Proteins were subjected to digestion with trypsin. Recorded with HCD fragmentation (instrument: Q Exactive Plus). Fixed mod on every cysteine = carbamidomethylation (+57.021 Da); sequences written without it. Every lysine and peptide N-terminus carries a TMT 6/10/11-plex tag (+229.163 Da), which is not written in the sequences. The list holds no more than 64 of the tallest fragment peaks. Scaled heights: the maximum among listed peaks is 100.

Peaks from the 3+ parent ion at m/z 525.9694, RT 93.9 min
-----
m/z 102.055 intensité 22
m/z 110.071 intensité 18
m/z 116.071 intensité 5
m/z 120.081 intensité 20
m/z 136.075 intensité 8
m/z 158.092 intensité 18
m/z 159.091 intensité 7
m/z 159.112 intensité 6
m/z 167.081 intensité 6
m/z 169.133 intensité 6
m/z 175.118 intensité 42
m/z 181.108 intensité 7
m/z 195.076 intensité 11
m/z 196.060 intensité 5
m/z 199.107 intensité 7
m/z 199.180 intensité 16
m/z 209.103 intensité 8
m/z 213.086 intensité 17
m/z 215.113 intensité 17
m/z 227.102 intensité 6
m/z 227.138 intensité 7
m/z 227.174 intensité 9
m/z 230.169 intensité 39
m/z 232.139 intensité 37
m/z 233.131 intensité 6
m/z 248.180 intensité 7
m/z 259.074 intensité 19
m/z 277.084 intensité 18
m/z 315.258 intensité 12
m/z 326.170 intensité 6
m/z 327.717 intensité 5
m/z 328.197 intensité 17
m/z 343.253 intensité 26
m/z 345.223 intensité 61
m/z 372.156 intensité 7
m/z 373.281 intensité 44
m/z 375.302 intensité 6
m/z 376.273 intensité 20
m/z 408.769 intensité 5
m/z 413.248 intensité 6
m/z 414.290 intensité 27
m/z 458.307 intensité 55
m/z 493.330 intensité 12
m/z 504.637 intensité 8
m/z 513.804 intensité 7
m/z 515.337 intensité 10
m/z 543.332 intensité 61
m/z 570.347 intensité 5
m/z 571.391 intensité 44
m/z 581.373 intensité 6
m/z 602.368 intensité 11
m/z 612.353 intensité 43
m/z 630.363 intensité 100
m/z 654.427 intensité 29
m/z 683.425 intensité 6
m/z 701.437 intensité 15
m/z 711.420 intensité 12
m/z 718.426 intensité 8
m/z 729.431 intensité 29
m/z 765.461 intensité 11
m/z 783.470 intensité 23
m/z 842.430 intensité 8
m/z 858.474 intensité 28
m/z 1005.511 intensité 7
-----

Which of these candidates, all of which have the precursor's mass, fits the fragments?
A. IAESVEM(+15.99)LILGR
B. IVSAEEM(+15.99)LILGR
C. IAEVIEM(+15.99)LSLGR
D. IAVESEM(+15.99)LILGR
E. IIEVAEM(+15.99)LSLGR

A.

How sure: 99%
Fragment annotation: 175.118 = y1, 232.139 = y2, 345.223 = y3, 458.307 = y4, 571.391 = y5, 718.426 = y6, 343.253 = b1, 414.290 = b2, 543.332 = b3, 630.363 = b4, 729.431 = b5, 858.474 = b6, 1005.511 = b7, 158.092 = y1-17, 215.113 = y2-17, 328.197 = y3-17, 654.427 = y6-64, 783.470 = y7-64, 612.353 = b4-18, 711.420 = b5-18, 315.258 = a1, 515.337 = a3, 602.368 = a4, 701.437 = a5, 504.637 = parent-64^3, 199.180 = LI-28 internal, 227.174 = LI internal, 259.074 = EM(+15.99)-18 internal, 277.084 = EM(+15.99) internal, 102.055 = immonium E, 230.169 = tag ion